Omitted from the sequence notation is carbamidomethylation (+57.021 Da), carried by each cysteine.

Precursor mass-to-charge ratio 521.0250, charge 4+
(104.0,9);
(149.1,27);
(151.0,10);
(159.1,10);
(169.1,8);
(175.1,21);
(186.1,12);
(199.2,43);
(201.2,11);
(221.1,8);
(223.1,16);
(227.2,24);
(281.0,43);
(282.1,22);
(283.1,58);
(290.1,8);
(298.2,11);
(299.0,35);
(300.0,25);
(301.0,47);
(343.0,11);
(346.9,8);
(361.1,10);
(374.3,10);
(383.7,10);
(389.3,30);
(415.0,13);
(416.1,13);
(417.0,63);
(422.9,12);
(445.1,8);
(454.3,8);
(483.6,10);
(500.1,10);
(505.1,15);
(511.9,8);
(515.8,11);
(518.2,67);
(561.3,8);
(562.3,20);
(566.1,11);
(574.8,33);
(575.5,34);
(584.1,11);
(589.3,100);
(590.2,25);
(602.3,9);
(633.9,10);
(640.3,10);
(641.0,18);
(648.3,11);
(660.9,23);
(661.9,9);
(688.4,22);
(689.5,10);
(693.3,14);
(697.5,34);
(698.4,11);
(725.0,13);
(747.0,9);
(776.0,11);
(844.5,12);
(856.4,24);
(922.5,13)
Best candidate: IIAAKDHASIQMNVAEVDR (almost certain)
Formula: C88H149N27O29S | Precursor mass error: -1.3 ppm | Measured neutral mass: 2080.071 Da | Order not shown by the fragments: A4-S9, I10-Q11
Matched peaks: imm. M at 104.0, y1 at 175.1, a2 at 199.2, b2 at 227.2, y2 at 290.1, b3 at 298.2, y3 at 389.3, b9-18^2 at 445.1, b9^2 at 454.3, y4 at 518.2, b11^2 at 574.8, y5 at 589.3, y5 M+1 at 590.2, b12^2 at 640.3, y6 at 688.4, y6 M+1 at 689.5, b13^2 at 697.5, b14^2 at 747.0

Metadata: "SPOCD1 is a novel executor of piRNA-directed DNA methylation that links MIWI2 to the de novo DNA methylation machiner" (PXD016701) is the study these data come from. The material is from Mus musculus. Conditions of this sample: material: foetal testis; time: embryonic day 16.5; genotype: wild type; treatment: benzonase; extract: anti-HA immunoprecipitation. Digestion: trypsin. Measured on Orbitrap Fusion Lumos (HCD). Fragment masses are of low resolution, good to about 0.5 m/z.